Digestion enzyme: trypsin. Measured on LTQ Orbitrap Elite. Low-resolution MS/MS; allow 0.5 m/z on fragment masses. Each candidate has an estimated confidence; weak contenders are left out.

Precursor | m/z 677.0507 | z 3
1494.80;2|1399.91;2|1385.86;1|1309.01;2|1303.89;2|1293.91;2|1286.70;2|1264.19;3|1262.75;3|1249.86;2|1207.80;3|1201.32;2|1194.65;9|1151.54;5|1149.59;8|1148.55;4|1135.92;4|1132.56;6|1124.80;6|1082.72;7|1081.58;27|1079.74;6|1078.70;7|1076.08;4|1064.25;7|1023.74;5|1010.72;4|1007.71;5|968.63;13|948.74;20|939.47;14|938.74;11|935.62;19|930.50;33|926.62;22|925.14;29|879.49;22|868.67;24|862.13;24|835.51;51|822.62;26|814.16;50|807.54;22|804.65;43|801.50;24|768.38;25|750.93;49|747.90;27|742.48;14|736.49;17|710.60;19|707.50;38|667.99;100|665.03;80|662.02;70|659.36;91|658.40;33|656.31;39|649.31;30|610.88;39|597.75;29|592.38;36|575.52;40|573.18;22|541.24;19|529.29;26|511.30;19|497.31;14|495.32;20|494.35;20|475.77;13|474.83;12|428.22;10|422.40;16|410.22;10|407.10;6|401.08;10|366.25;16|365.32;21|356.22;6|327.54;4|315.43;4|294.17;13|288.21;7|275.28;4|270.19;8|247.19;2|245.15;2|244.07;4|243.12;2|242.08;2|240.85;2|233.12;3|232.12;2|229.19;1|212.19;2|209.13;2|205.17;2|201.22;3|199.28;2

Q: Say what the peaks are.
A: 201.22 b2 | 294.17 y2 | 410.22 b4-H2O | 422.40 y3 | 428.22 b4 | 474.83 y8^2 | 475.77 b9-H2O^2 | 511.30 b5-H2O | 529.29 b5 | 541.24 b10^2 | 592.38 y5 | 597.75 b11^2 | 662.02 b12^2 | 707.50 y6 | 710.60 b13-H2O^2 | 747.90 b14^2 | 750.93 y13^2 | 801.50 y14^2 | 804.65 b15^2 | 835.51 y7 | 868.67 b16^2 | 925.14 b17^2 | 930.50 y8-H2O | 968.63 b9 | 1081.58 b10 | 1082.72 b10 13C | 1194.65 b11 | 1494.80 b14

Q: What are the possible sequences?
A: ISVQTPVDQLLQDGLQLR(+6), probability 99%

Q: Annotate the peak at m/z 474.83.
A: Ion y8^2 is the peak at m/z 474.83: the last 8 residues (LQDGLQLR), charge 2+.

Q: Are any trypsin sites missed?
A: None present.

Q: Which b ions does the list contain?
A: b2, b4, b5, b9, b10, b11, b12, b14, b15, b16 and b17.

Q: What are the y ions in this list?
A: y2, y3, y5, y6, y7, y8, y13 and y14.